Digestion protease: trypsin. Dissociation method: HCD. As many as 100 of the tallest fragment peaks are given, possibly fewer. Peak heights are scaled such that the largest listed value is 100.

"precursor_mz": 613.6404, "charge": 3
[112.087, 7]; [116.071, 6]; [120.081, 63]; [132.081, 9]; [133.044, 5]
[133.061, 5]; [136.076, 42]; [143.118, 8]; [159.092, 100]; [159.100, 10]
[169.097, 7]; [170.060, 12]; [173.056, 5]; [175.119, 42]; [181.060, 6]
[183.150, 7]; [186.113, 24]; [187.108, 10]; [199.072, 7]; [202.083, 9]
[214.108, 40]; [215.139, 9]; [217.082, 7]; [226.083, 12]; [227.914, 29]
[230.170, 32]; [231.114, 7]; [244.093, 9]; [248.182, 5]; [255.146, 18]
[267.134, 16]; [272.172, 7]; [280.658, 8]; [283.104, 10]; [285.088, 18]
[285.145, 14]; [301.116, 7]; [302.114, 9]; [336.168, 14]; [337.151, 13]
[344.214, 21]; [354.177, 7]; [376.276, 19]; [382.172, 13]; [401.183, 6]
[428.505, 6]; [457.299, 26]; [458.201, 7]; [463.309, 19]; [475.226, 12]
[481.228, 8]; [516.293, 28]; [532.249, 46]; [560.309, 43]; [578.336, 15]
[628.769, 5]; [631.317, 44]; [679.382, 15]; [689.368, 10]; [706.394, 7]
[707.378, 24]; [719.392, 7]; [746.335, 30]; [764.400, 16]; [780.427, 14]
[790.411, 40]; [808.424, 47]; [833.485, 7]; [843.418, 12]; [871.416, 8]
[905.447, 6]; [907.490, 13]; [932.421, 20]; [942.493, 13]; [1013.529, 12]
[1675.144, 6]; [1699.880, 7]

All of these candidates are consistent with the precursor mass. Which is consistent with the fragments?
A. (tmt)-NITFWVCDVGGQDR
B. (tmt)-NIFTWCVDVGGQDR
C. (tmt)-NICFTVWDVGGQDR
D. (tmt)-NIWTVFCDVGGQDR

Answer: C
Matching the b and y ions to the spectrum gives 7 for A, 7 for B, 12 for C and 7 for D.

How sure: almost certain
Interpreted peaks:
| m/z | ion |
|---|---|
| 175.119 | y1 |
| 475.226 | y4 |
| 532.249 | y5 |
| 631.317 | y6 |
| 746.335 | y7 |
| 932.421 | y8 |
| 344.214 | b1 |
| 457.299 | b2 |
| 560.309 | b3 |
| 707.378 | b4 |
| 808.424 | b5 |
| 907.490 | b6 |
| 401.183 | y3-NH3 |
| 458.201 | y4-NH3 |
| 689.368 | b4-H2O |
| 790.411 | b5-H2O |
| 679.382 | a4 |
| 780.427 | a5 |
| 244.093 | QD internal |
| 301.116 | GQD internal |
| 302.114 | WD internal |
| 112.087 | immonium R-NH3 |
| 120.081 | immonium F |
| 159.092 | immonium W |
| 230.170 | cleaved tag |